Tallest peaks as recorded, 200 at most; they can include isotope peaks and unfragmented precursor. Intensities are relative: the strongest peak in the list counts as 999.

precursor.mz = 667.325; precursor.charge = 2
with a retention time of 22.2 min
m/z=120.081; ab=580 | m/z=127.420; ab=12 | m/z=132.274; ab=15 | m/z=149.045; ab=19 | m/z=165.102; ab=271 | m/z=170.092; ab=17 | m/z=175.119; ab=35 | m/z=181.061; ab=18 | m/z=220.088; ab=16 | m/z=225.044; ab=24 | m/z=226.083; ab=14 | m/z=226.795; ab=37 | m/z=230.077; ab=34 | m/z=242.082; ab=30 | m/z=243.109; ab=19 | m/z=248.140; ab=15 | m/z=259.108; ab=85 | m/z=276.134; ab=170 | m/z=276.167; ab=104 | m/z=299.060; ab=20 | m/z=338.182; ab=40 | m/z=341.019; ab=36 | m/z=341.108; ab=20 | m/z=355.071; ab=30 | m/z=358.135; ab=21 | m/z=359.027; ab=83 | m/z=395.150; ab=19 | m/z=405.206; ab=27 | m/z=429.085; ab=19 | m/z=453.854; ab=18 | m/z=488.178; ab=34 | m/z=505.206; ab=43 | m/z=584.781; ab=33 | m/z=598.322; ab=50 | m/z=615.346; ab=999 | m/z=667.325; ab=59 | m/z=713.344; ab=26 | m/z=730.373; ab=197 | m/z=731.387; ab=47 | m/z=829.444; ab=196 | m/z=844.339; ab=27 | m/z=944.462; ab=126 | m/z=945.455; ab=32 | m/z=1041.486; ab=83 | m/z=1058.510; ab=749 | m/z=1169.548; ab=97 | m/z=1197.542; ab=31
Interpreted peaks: y1+ 175.119 | y2+ 276.167 | y3+ 405.206 | y5+ 615.346 | y6+ 730.373 | y7+ 829.444 | y8+ 944.462 | y9+ 1058.510 | b2+ 276.134 | b4+ 505.206 | y5-NH3+ 598.322 | y6-NH3+ 713.344 | y9-NH3+ 1041.486 | y10-NH3+ 1169.548 | y10-H2O++ 584.781 | b2-NH3+ 259.108 | b4-NH3+ 488.178 | a2+ 248.140 | precursor++ 667.325 | int. ND 230.077 | int. QN 243.109 | int. QND 358.135 | imm(F) 120.081
Assignment: FQNDVDPIETR, probability 0.99
PTMs: none; Backbone bonds with an ion: 8 of 10

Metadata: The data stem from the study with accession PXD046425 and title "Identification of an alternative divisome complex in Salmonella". Biological source: Salmonella enterica subsp. enterica serovar Typhimurium str. SL1344. Conditions of this sample: strain: SL1344; material: membrane protein pull-down; genotype: deletion of PBP3SAL; medium: LB pH 4.6; time: mid-exponential phase; extract: NP-40 solubilised membrane proteins. The sample was digested using trypsin. The instrument was Orbitrap Exploris 240.